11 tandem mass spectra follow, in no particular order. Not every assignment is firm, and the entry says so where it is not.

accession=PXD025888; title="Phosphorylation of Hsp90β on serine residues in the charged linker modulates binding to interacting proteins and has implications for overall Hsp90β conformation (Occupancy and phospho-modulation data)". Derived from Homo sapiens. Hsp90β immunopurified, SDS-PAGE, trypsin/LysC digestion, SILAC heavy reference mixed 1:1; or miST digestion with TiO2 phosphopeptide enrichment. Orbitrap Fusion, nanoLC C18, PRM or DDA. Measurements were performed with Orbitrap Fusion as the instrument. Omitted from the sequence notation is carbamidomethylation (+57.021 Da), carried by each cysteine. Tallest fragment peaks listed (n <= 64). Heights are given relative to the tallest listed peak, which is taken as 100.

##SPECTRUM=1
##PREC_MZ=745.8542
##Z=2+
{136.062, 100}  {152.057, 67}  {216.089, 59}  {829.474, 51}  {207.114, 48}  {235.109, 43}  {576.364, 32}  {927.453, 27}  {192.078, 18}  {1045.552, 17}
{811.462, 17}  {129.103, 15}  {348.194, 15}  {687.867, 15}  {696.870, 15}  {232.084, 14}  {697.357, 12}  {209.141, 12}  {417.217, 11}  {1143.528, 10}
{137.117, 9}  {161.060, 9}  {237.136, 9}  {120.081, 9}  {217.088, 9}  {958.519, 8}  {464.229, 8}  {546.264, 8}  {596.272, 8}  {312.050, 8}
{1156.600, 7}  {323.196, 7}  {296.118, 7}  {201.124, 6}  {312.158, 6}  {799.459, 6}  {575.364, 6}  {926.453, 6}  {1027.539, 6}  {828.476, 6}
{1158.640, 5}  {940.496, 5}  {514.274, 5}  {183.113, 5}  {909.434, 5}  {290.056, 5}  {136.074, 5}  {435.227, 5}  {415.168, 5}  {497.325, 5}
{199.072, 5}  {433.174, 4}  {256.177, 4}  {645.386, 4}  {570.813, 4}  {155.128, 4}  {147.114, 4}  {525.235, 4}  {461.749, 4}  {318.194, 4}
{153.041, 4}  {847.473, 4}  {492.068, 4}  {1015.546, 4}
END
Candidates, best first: {"SFLSEPSS[+79.9663]PGR[+10.0083]TK[+8.0142]": "confident, 98%"}
Formula: C48[13C]12H98N11[15N]6O24P
From protein: Protein virilizer homolog (VIRMA, Q69YN4)
Taxon: Homo sapiens
Precursor neutral mass: 1489.694 Da
Interpreted peaks: 155.128 -> y1; 256.177 -> y2; 576.364 -> y5; 927.453 -> y8; 464.229 -> y8++; 1143.528 -> y10; 235.109 -> b2; 348.194 -> b3; 435.227 -> b4; 137.117 -> y1-H2O; 645.386 -> y6-H3PO4; 323.196 -> y6-H3PO4++; 829.474 -> y8-H3PO4; 909.434 -> y8-H2O; 958.519 -> y9-H3PO4; 1045.552 -> y10-H3PO4; 1158.640 -> y11-H3PO4; 417.217 -> b4-H2O; 546.264 -> b5-H2O; 207.114 -> a2; 696.870 -> p-H3PO4++; 120.081 -> immonium F

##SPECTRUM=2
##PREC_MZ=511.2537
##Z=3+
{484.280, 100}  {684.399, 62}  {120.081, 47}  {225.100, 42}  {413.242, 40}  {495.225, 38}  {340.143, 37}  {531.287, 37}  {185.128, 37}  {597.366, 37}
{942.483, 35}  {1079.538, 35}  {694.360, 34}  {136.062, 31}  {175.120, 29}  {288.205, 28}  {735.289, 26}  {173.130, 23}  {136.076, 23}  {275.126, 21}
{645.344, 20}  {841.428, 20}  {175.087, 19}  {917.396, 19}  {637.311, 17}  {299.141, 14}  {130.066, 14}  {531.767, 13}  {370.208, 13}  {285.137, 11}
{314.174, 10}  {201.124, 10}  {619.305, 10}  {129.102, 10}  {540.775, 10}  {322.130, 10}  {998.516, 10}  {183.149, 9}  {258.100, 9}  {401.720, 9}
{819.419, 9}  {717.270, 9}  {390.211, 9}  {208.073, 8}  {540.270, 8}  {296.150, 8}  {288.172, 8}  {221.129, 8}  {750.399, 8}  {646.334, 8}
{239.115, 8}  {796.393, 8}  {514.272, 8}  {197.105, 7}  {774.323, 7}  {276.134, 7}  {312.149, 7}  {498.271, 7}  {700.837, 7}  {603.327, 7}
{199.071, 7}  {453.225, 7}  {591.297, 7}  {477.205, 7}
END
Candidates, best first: {"K[+8.0142]QSS[+79.9663]SEISLAVER[+10.0083]": "tentative, 45%", "K[+8.0142]QS[+79.9663]SSEISLAVER[+10.0083]": "doubtful, 30%", "K[+8.0142]QSSS[+79.9663]EISLAVER[+10.0083]": "doubtful, 20%"}
Same sequence; the site is what is uncertain.
From protein: Protein PRRC2A (PRRC2A, P48634)
Taxon: Homo sapiens
Precursor neutral mass: 1530.739 Da
Interpreted peaks (first sequence): 185.128 -> y1; 314.174 -> y2; 413.242 -> y3; 484.280 -> y4; 597.366 -> y5; 684.399 -> y6; 735.289 -> b6; 637.311 -> b6-H3PO4; 717.270 -> b6-H2O; 750.399 -> b7-H3PO4; 917.396 -> b8-H2O

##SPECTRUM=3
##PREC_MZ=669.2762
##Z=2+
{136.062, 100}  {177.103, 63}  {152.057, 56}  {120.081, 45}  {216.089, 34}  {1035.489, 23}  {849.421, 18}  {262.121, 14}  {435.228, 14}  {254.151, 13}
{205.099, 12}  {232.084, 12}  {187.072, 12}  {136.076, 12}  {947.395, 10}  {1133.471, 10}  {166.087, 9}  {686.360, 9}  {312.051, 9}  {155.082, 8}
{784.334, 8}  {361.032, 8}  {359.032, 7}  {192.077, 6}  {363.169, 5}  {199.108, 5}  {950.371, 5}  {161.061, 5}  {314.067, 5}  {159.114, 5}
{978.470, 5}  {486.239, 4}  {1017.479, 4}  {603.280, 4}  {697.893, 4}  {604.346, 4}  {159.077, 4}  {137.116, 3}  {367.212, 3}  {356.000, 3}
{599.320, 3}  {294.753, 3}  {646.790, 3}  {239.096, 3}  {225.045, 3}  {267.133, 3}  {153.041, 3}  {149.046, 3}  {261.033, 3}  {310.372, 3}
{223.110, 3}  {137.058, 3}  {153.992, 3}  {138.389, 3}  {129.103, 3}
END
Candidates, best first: {"GFGEYSR[+10.0083]S[+79.9663]PTF": "fairly confident, 90%"}
Formula: C51[13C]6H79N10[15N]4O21P
From protein: BRCA1-A complex subunit Abraxas 1 (ABRAXAS1, Q6UWZ7)
Taxon: Homo sapiens
Precursor neutral mass: 1336.538 Da
Interpreted peaks: 166.087 -> y1; 267.133 -> y2; 784.334 -> y6; 947.395 -> y7; 1133.471 -> y9; 205.099 -> b2; 262.121 -> b3; 599.320 -> y5-H3PO4; 686.360 -> y6-H3PO4; 849.421 -> y7-H3PO4; 978.470 -> y8-H3PO4; 1035.489 -> y9-H3PO4; 177.103 -> a2; 120.081 -> immonium F; 136.076 -> immonium Y

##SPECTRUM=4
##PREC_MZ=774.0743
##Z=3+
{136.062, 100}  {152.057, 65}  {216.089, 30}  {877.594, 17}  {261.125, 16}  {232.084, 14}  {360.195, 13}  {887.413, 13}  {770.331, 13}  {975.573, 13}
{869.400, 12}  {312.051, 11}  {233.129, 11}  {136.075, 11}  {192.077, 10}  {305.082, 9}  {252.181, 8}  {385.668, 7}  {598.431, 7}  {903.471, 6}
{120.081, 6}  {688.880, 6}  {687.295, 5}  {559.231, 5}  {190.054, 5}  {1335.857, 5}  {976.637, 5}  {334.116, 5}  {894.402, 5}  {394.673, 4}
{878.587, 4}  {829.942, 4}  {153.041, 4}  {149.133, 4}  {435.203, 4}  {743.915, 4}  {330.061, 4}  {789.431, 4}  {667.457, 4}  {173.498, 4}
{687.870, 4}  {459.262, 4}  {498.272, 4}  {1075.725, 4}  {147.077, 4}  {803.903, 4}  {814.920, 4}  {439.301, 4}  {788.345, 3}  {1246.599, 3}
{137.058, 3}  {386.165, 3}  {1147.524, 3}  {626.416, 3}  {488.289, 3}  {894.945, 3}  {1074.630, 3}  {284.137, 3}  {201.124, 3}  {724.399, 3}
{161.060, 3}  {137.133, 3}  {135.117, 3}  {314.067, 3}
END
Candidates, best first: {"R[+10.0083]S[+79.9663]PQQTVPYVVPLS[+79.9663]PK[+8.0142]LPK[+8.0142]": "confident, 99%"}
Formula: C81[13C]18H166N18[15N]8O32P2
From protein: Sex comb on midleg-like protein 2 (SCML2, Q9UQR0)
Taxon: Homo sapiens
Precursor neutral mass: 2319.201 Da
Interpreted peaks: 252.181 -> y2; 598.431 -> y5; 975.573 -> y8; 488.289 -> y8++; 1074.630 -> y9; 334.116 -> b2; 216.089 -> b3++; 559.231 -> b4; 687.295 -> b5; 788.345 -> b6; 394.673 -> b6++; 887.413 -> b7; 1147.524 -> b9; 1246.599 -> b10; 667.457 -> y6-H3PO4; 877.594 -> y8-H3PO4; 439.301 -> y8-H3PO4++; 1075.725 -> y10-H3PO4; 1335.857 -> y12-H3PO4; 770.331 -> b6-H2O; 385.668 -> b6-H2O++; 386.165 -> b6-NH3++; 789.431 -> b7-H3PO4; 869.400 -> b7-H2O; 435.203 -> b7-H2O++; 360.195 -> int VPY; 459.262 -> int VPYV; 724.399 -> int PLS[+79.9663]PK[+8.0142]L; 136.075 -> immonium Y; 878.587 -> y8-H3PO4 isotope

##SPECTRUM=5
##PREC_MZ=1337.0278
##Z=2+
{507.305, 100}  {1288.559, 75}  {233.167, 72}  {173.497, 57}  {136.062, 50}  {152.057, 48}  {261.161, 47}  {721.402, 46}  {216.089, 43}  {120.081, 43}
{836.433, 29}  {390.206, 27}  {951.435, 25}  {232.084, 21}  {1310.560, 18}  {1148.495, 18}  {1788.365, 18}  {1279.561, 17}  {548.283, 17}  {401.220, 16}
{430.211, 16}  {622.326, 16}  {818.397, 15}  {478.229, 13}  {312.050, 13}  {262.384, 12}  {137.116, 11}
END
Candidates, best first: no peptide assigned
Precursor neutral mass: 2672.041 Da

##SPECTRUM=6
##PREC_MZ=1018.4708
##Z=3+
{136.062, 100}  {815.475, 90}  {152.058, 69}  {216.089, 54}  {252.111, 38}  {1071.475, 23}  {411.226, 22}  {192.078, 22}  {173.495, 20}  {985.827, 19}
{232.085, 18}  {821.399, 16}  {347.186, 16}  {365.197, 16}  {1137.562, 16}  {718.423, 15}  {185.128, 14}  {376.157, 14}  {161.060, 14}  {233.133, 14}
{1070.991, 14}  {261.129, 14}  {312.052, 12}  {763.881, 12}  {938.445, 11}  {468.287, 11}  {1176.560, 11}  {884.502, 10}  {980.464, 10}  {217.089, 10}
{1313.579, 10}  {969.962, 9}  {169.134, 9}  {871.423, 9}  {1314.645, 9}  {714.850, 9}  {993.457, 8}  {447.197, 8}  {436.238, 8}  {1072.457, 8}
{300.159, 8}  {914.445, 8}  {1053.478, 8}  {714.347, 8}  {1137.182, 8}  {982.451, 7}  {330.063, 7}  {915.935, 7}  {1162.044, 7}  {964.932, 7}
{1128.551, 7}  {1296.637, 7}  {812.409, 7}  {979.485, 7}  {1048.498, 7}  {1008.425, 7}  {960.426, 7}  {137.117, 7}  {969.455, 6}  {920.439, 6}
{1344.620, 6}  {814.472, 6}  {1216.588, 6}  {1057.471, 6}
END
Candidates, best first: {"HNIAGTTHSGAEK[+8.0142]DVDVSEDS[+79.9663]PPPLPER[+10.0083]": "confident, 98%"}
Formula: C112[13C]12H196N31[15N]6O50P
From protein: Tyrosine-protein phosphatase non-receptor type 12 (PTPN12, Q05209)
Taxon: Homo sapiens
Precursor neutral mass: 3052.391 Da
Interpreted peaks: 185.128 -> y1; 411.226 -> y3; 718.423 -> y6; 815.475 -> y7; 1313.579 -> y11; 252.111 -> b2; 365.197 -> b3; 436.238 -> b4; 1176.560 -> b12; 714.347 -> b14++; 763.881 -> b15++; 821.399 -> b16++; 914.445 -> b18++; 884.502 -> y8-H3PO4; 1128.551 -> y10-H3PO4; 1314.645 -> y12-H3PO4; 347.186 -> b3-H2O; 969.962 -> b19-H2O++; 1070.991 -> b21-H3PO4++; 1216.588 -> b24-H3PO4++; 985.827 -> p-H3PO4+++; 714.850 -> b14++ isotope; 1071.475 -> b21-H3PO4++ isotope

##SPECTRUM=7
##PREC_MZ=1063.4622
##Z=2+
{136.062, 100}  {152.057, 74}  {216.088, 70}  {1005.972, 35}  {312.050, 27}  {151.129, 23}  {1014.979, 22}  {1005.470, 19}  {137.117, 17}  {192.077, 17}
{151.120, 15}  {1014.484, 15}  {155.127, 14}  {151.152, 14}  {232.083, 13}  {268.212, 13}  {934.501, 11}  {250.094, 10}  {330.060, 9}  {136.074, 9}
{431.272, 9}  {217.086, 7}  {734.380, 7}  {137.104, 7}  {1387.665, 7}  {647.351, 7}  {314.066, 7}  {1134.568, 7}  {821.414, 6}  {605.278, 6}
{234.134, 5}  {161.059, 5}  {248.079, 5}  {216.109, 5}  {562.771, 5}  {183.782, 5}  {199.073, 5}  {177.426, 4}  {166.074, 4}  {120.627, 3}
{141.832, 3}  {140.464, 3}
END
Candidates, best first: not identified
Precursor neutral mass: 2124.910 Da

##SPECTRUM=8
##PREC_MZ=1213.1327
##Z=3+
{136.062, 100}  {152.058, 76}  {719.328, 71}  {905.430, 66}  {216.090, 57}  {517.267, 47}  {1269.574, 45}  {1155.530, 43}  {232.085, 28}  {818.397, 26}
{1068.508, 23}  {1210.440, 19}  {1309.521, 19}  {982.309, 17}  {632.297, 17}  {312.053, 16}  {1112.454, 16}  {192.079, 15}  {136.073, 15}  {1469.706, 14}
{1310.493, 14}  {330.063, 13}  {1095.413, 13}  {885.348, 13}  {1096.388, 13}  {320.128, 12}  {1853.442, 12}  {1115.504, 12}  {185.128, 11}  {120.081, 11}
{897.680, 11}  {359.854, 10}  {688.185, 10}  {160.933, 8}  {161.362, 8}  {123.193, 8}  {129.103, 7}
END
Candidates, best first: unknown
Precursor neutral mass: 3636.376 Da

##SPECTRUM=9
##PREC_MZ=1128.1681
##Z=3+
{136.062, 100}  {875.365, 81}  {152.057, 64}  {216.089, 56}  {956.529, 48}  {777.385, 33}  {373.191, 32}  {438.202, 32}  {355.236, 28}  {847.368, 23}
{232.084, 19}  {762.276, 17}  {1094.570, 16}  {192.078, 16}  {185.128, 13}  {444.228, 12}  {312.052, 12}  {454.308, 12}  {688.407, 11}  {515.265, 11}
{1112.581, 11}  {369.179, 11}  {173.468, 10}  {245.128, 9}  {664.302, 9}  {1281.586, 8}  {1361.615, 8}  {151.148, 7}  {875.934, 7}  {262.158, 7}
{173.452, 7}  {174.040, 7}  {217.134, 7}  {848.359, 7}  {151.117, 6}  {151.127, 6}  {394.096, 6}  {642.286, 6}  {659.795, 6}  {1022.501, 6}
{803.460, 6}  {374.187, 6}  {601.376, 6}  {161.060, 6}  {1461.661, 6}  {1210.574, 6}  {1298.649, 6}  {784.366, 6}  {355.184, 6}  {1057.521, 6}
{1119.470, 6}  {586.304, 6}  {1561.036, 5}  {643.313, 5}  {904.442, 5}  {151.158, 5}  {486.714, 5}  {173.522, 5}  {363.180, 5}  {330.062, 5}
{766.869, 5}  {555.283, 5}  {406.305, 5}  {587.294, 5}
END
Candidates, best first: {"R[+10.0083]SDS[+79.9663]PEIPFQAAAGPSDGLDASS[+79.9663]PGNSFVGLR[+10.0083]": "leaning, 80%", "R[+10.0083]SDS[+79.9663]PEIPFQAAAGPSDGLDAS[+79.9663]SPGNSFVGLR[+10.0083]": "doubtful, 15%"}
Same sequence; the site is what is uncertain.
From protein: TP53-binding protein 1 (TP53BP1, Q12888)
Taxon: Homo sapiens
Precursor neutral mass: 3381.482 Da
Interpreted peaks (first sequence): 185.128 -> y1; 355.236 -> y3; 454.308 -> y4; 601.376 -> y5; 688.407 -> y6; 956.529 -> y9; 1210.574 -> y11; 1281.586 -> y12; 369.179 -> b3; 762.276 -> b6; 875.365 -> b7; 486.714 -> b8++; 1119.470 -> b9; 659.795 -> b11++; 1112.581 -> y11-H3PO4; 1298.649 -> y13-H3PO4; 438.202 -> b4-H3PO4; 664.302 -> b6-H3PO4; 777.385 -> b7-H3PO4; 847.368 -> a7; 373.191 -> int PFQ; 444.228 -> int PFQA; 515.265 -> int PFQAA; 586.304 -> int PFQAAA; 374.187 -> int PFQ isotope; 848.359 -> a7 isotope

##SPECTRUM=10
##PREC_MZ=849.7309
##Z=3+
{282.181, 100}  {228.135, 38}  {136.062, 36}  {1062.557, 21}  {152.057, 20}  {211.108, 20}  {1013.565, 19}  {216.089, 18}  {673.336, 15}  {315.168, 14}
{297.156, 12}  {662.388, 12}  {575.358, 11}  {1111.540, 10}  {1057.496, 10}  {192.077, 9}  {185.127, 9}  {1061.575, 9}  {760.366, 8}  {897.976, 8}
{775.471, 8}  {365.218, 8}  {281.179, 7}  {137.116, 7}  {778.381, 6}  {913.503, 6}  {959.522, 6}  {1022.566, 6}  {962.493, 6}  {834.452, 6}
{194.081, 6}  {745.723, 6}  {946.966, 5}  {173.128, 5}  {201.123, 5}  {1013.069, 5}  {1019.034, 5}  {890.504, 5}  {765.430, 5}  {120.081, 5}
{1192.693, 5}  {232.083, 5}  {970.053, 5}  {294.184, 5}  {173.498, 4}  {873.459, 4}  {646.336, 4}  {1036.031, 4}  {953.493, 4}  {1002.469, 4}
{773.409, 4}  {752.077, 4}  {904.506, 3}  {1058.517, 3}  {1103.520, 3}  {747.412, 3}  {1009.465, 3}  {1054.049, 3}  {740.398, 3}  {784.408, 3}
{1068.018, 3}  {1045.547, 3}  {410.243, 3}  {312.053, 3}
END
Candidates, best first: {"VQSLEGEK[+8.0142]LS[+79.9663]PK[+8.0142]S[+79.9663]DISPLT[+79.9663]PR[+10.0083]": "confident, 99%"}
Formula: C81[13C]18H172N19[15N]8O43P3
From protein: Microtubule-associated protein 1B (MAP1B, P46821)
Taxon: Homo sapiens
Precursor neutral mass: 2546.171 Da
Interpreted peaks: 185.127 -> y1; 282.181 -> y2; 673.336 -> y5; 760.366 -> y6; 873.459 -> y7; 228.135 -> b2; 315.168 -> b3; 365.218 -> y3-H3PO4; 575.358 -> y5-H3PO4; 662.388 -> y6-H3PO4; 775.471 -> y7-H3PO4; 890.504 -> y8-H3PO4; 1057.496 -> y9-H3PO4; 946.966 -> y16-H3PO4++; 1068.018 -> y18-H3PO4++; 1111.540 -> y19-H3PO4++; 211.108 -> b2-NH3; 297.156 -> b3-H2O; 410.243 -> b4-H2O; 1061.575 -> b10-H3PO4; 173.128 -> int SL-CO; 201.123 -> int SL

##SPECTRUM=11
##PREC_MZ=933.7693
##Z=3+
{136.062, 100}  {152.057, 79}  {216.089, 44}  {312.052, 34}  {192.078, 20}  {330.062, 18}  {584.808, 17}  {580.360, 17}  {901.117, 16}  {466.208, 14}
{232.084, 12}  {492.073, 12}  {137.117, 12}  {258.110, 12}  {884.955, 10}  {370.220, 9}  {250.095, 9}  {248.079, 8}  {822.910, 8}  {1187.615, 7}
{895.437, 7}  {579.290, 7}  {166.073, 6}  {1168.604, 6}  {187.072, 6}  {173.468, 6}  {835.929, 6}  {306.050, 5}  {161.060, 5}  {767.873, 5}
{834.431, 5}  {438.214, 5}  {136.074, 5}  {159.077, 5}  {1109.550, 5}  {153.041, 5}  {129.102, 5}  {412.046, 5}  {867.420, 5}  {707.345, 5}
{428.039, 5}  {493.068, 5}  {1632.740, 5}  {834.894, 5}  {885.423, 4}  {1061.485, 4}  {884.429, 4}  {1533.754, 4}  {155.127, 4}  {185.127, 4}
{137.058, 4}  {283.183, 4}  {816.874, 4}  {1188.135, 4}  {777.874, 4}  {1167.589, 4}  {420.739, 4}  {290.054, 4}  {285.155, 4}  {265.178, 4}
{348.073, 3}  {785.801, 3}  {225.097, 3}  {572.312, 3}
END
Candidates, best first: {"DAAAHLQTSHK[+8.0142]PS[+79.9663]AEDAEGQSPLSQK[+8.0142]": "tentative, 55%", "DAAAHLQTSHK[+8.0142]PSAEDAEGQS[+79.9663]PLSQK[+8.0142]": "tentative, 45%"}
Same sequence; the site is what is uncertain.
From protein: Nuclear receptor-binding factor 2 (NRBF2, Q96F24)
Taxon: Homo sapiens
Precursor neutral mass: 2798.286 Da
Interpreted peaks (first sequence): 155.127 -> y1; 283.183 -> y2; 370.220 -> y3; 580.360 -> y5; 1167.589 -> y11; 884.429 -> y16++; 187.072 -> b2; 258.110 -> b3; 466.208 -> b5; 579.290 -> b6; 707.345 -> b7; 895.437 -> b9; 1168.604 -> b11; 584.808 -> b11++; 1632.740 -> b15; 816.874 -> b15++; 137.117 -> y1-H2O; 265.178 -> y2-H2O; 1533.754 -> y15-H3PO4; 767.873 -> b15-H3PO4++; 1061.485 -> b21-H3PO4++; 159.077 -> a2; 438.214 -> a5; 901.117 -> p-H3PO4+++